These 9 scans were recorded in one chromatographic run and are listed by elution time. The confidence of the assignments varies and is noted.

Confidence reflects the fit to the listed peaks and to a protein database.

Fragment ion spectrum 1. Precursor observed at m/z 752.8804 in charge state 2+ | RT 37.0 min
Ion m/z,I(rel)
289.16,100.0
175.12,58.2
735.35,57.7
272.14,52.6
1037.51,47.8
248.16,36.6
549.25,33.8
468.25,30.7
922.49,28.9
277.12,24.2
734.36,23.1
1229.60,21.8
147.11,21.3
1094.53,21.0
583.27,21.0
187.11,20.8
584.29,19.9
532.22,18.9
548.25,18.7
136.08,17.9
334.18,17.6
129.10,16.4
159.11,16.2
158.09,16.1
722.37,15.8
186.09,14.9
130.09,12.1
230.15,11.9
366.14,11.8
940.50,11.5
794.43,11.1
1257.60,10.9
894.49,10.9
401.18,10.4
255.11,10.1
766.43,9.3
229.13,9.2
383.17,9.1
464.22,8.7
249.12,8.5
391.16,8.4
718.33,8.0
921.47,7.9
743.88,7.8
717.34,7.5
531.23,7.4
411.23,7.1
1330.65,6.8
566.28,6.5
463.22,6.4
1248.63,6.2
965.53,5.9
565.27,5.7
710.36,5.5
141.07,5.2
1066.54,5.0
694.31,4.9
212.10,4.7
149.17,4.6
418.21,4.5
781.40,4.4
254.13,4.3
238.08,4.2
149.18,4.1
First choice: GGAAGNRPLQN[Deamidated]GYTK [99%]
Mods: deamidation on N11; Precursor neutral mass: 1503.746 Da; Order not shown by the fragments: G1-A3, G5-R7, P8-L9
Fragment ions:
1037.51 → b11
248.16 → y2
468.25 → y4
922.49 → b10
1229.60 → a13
147.11 → y1
1094.53 → b12
583.27 → y5
584.29 → b7
136.08 → Imm-Y
129.10 → y1-H2O
158.09 → a3
186.09 → b3
130.09 → y1-NH3
230.15 → y2-H2O
794.43 → b9
1257.60 → b13
894.49 → a10
766.43 → a9
921.47 → y8
743.88 → p-H2O 2+
411.23 → y3
566.28 → b7-H2O
1248.63 → y11
565.27 → y5-H2O
1066.54 → a12
694.31 → y6-NH3

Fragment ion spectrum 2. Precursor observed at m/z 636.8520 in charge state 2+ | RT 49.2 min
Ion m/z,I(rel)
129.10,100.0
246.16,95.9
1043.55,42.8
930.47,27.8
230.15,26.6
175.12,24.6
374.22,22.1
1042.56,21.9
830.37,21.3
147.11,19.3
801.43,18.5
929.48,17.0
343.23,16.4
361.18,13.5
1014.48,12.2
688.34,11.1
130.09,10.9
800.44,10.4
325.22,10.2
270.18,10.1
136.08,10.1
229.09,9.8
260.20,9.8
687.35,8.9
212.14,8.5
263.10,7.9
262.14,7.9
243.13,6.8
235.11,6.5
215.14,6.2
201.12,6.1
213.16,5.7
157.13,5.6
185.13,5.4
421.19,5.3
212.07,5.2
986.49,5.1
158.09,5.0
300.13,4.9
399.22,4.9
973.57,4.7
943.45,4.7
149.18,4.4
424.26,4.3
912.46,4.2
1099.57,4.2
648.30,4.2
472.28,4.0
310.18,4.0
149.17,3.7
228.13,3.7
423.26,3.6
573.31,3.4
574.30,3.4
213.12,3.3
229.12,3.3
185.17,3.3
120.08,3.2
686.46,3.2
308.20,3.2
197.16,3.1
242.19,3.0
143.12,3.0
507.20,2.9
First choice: TKLELNNVN[Deamidated]AR [98%]
Mods: deamidation on N9; Precursor neutral mass: 1271.689 Da; Order not shown by the fragments: T1-K2, N7-V8
Fragment ions:
246.16 → y2
1043.55 → y9
930.47 → y8
230.15 → b2
175.12 → y1
801.43 → y7
343.23 → b3
361.18 → y3
688.34 → y6
325.22 → b3-H2O
229.09 → internal-NN
212.14 → b2-H2O
243.13 → internal-LE
215.14 → internal-LE-CO
158.09 → y1-NH3
912.46 → y8-H2O
472.28 → b4
228.13 → internal-LN
574.30 → y5
213.12 → b2-NH3
242.19 → internal-KL

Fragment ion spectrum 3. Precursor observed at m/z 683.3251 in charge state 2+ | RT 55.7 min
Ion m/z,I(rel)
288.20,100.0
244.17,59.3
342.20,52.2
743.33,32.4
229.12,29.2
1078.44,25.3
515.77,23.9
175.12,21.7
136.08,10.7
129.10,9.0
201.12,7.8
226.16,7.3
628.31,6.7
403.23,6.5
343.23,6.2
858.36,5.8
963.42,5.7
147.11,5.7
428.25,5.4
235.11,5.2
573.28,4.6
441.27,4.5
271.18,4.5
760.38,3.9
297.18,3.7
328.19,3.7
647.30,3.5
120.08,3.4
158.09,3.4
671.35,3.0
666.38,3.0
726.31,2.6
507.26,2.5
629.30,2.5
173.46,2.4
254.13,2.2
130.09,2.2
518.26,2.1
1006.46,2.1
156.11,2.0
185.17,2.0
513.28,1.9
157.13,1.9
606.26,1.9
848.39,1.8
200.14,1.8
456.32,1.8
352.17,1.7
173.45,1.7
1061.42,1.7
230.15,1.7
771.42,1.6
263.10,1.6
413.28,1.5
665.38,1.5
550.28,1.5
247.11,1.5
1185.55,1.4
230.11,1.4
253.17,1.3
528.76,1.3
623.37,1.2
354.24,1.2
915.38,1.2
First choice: YGN[Deamidated]NRIEDDIR [95%]
Mods: deamidation on N3; Precursor neutral mass: 1364.636 Da; Order not shown by the fragments: Y1-G2, N4-R5
Fragment ions:
288.20 → y2
229.12 → internal-DI
1078.44 → b9
515.77 → y8 2+
175.12 → y1
136.08 → Imm-Y
201.12 → internal-DI-CO
403.23 → y3
963.42 → b8
573.28 → y9 2+
271.18 → y2-NH3
760.38 → y6
647.30 → y5
158.09 → y1-NH3
507.26 → y8-NH3 2+
518.26 → y4
513.28 → internal-NRIE
606.26 → b5
848.39 → b7
1061.42 → b9-NH3
1185.55 → y10-NH3

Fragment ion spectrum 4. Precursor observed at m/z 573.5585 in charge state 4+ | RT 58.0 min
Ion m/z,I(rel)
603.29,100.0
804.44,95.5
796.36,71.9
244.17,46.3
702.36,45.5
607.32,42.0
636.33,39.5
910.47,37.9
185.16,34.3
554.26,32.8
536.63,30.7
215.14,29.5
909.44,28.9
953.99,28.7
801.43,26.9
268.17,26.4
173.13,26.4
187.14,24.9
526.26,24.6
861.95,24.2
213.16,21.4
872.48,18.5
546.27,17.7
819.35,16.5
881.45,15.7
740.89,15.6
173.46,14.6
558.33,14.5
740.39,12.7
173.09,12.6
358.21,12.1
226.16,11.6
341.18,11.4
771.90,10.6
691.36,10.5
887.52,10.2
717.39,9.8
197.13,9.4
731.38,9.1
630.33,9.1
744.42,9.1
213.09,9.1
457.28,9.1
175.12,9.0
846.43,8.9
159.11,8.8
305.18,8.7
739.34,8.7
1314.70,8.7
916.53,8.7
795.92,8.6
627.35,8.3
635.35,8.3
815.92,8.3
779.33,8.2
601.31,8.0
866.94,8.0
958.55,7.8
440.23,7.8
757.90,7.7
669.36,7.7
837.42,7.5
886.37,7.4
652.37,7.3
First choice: ATIVSPDHRPQMATVRPGVMK [90%]
Mods: none; Precursor neutral mass: 2290.205 Da; Cleavage: one end was not made by the enzyme; Order not shown by the fragments: A1-T2, H8-R9, P10-M12, T14-K21
Fragment ions:
804.44 → y14 2+
607.32 → y16 3+
636.33 → y17 3+
910.47 → y16 2+
536.63 → y14 3+
953.99 → y17 2+
268.17 → b3-H2O
861.95 → y15 2+
173.09 → b2
887.52 → y8
1314.70 → y12
795.92 → y14-NH3 2+
958.55 → y9
669.36 → y18 3+

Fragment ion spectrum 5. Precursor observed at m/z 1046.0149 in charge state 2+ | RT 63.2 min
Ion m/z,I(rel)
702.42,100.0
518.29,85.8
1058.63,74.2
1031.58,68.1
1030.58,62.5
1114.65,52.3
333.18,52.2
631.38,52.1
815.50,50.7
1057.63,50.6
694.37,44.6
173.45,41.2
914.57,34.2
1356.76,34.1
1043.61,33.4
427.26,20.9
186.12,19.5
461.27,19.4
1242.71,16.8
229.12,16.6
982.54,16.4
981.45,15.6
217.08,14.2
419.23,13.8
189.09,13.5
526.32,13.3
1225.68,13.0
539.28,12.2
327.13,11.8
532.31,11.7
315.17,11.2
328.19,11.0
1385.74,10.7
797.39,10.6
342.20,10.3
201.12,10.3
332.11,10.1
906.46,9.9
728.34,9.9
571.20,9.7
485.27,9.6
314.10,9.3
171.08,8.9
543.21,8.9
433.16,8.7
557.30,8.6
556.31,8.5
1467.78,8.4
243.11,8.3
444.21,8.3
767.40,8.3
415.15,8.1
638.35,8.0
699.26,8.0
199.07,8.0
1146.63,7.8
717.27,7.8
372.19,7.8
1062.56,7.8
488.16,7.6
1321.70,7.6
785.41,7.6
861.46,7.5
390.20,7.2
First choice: SSN[Deamidated]TDTQNQAEVIALGKGEK [90%]
Mods: deamidation on N3; Precursor neutral mass: 2090.015 Da; Order not shown by the fragments: S1-Q7, G18-K20
Fragment ions:
702.42 → y7
518.29 → y5
1114.65 → y11
333.18 → y3
631.38 → y6
815.50 → y8
914.57 → y9
1356.76 → y13
1043.61 → y10
186.12 → internal-GK
461.27 → y4
1242.71 → y12
229.12 → internal-EV
217.08 → internal-N[Deamidated]T
189.09 → internal-N[Deamidated]T-CO
1225.68 → y12-NH3
315.17 → y3-H2O
342.20 → internal-EVI
201.12 → internal-EV-CO
332.11 → internal-N[Deamidated]TD
314.10 → internal-N[Deamidated]TD-H2O
433.16 → internal-N[Deamidated]TDT
1467.78 → y14-NH3
243.11 → internal-QN
199.07 → internal-N[Deamidated]T-H2O
717.27 → b7-H2O
372.19 → internal-GKGE
488.16 → b5-H2O

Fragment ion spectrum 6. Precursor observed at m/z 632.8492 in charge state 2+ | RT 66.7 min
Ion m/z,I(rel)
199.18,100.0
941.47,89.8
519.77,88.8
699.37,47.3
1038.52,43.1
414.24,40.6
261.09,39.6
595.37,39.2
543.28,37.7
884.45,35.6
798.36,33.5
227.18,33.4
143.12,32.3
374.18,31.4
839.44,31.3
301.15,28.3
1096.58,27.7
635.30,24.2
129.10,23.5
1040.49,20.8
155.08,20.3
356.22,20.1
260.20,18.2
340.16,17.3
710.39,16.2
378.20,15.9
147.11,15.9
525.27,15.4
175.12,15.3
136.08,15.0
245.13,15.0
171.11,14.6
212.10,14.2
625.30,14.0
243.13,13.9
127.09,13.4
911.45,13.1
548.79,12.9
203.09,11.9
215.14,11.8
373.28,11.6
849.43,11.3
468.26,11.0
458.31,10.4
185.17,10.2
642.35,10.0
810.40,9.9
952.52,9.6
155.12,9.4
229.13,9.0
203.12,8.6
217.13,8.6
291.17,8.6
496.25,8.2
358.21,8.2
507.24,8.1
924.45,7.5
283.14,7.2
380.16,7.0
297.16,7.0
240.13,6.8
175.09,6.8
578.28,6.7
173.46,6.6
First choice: LIPGGQGVEIN[Ammonia-loss]GK [75%]
Precursor neutral mass: 1263.684 Da
Fragment ions:
199.18 → a2
941.47 → y10
519.77 → y11 2+
699.37 → y7
1038.52 → y11
414.24 → y4
543.28 → y5
884.45 → y9
227.18 → b2
301.15 → y3
129.10 → y1-H2O
155.08 → internal-PG
340.16 → internal-PGGQ
147.11 → y1
525.27 → y5-H2O
212.10 → internal-PGG
243.13 → internal-EI
127.09 → internal-PG-CO
215.14 → internal-EI-CO
642.35 → y6
810.40 → y8-NH3
496.25 → internal-PGGQGV
924.45 → y10-NH3
283.14 → y3-H2O

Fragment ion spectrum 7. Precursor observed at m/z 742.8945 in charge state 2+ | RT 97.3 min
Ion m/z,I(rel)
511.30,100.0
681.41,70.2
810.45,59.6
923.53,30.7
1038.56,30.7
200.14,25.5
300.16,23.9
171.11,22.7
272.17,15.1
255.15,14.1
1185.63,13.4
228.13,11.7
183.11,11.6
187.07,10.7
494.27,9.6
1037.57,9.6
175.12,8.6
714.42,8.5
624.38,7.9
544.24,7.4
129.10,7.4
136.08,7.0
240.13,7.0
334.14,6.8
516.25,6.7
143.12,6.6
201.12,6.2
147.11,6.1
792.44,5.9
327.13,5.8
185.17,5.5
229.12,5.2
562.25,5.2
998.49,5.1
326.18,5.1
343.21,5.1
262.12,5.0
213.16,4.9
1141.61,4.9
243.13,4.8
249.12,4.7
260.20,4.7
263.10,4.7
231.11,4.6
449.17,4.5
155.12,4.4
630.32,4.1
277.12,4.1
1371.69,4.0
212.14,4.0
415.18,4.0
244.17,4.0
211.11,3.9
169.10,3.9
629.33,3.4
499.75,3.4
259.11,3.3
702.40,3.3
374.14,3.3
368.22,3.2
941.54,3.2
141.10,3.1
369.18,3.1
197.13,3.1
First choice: LGEFN[Deamidated]LEGIPAAPR [99%]
Mods: deamidation on N5; Precursor neutral mass: 1483.774 Da; Order not shown by the fragments: P10-A11
Fragment ions:
511.30 → y5
681.41 → y7
810.45 → y8
923.53 → y9
1038.56 → y10
300.16 → b3
171.11 → b2
272.17 → y2
255.15 → y2-NH3
1185.63 → y11
187.07 → internal-GE
494.27 → y5-NH3
175.12 → y1
624.38 → y6
544.24 → b5-H2O
240.13 → internal-PAA
334.14 → internal-GEF
143.12 → a2
201.12 → internal-N[Deamidated]L-CO
792.44 → y8-H2O
229.12 → internal-N[Deamidated]L
562.25 → b5
326.18 → y3-NH3
343.21 → y3
243.13 → internal-LE
249.12 → internal-EF-CO
263.10 → internal-FN[Deamidated]
449.17 → internal-GEFN[Deamidated]
277.12 → internal-EF
1371.69 → y13
415.18 → internal-N[Deamidated]LEG
169.10 → internal-PA
259.11 → internal-EF-H2O
141.10 → internal-PA-CO

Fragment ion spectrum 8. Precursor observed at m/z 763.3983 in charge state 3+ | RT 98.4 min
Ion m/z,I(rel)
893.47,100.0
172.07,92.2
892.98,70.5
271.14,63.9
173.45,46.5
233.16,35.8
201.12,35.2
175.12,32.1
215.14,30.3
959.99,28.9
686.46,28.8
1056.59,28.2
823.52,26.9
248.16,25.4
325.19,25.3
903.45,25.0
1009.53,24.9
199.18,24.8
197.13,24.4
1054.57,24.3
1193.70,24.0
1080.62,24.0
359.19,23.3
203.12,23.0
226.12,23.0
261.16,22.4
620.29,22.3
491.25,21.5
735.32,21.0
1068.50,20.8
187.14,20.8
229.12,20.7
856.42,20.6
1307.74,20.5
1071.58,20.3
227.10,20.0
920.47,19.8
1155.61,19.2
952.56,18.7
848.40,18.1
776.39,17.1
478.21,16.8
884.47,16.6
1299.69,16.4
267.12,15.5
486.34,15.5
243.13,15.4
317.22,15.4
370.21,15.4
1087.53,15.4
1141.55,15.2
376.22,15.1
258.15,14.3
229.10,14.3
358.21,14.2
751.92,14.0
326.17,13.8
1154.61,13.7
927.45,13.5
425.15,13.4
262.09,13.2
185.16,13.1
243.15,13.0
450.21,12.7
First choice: GNVVISIRPEEFVIDEN[Deamidated]QTK [99%]
Mods: deamidation on N17; Precursor neutral mass: 2287.173 Da; Order not shown by the fragments: G1-N2, S6-V13, T19-K20
Fragment ions:
172.07 → b2
271.14 → b3
959.99 → y16 2+
248.16 → y2
903.45 → y15 2+
1009.53 → y17 2+
359.19 → y3-NH3
620.29 → y5
491.25 → y4
735.32 → y6
848.40 → y7
370.21 → b4
376.22 → y3
358.21 → y3-H2O
243.15 → a3

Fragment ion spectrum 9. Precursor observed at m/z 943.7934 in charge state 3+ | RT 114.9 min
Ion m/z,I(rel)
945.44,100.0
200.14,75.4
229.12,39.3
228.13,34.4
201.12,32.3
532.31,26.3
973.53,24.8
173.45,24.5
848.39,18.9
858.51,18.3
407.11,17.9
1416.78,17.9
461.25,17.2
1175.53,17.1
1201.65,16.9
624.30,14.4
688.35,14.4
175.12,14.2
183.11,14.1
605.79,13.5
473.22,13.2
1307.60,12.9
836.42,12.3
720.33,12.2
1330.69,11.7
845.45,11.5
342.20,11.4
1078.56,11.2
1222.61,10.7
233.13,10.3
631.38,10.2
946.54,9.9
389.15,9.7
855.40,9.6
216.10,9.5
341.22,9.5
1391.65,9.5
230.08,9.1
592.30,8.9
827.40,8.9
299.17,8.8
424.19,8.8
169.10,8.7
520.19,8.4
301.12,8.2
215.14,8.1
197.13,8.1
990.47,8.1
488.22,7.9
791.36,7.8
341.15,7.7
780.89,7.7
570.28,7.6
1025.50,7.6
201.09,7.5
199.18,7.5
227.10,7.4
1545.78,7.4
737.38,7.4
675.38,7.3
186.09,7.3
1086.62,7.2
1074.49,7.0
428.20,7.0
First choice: NILSSSENVIGMYLNSDNMAATNNKK selected as M+1 [55%]
Precursor neutral mass: 2828.358 Da (M+1 peak)
Fragment ions:
200.14 → a2
228.13 → b2
1175.53 → y11-H2O
1307.60 → y12
341.22 → b3
1391.65 → b13-NH3
827.40 → b8-H2O
675.38 → y6

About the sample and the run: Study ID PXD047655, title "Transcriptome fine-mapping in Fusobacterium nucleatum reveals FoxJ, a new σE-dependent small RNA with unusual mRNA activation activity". Material from Fusobacterium nucleatum subsp. nucleatum ATCC 23726 was analysed. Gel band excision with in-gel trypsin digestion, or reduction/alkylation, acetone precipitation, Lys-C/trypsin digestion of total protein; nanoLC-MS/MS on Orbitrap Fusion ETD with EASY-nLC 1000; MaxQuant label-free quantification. Conditions of this sample: strain: ATCC 23726; material: cells; genome: NZ_CP028109.1. Proteolytic enzyme: trypsin. Instrument: Orbitrap Fusion (fragmentation by HCD).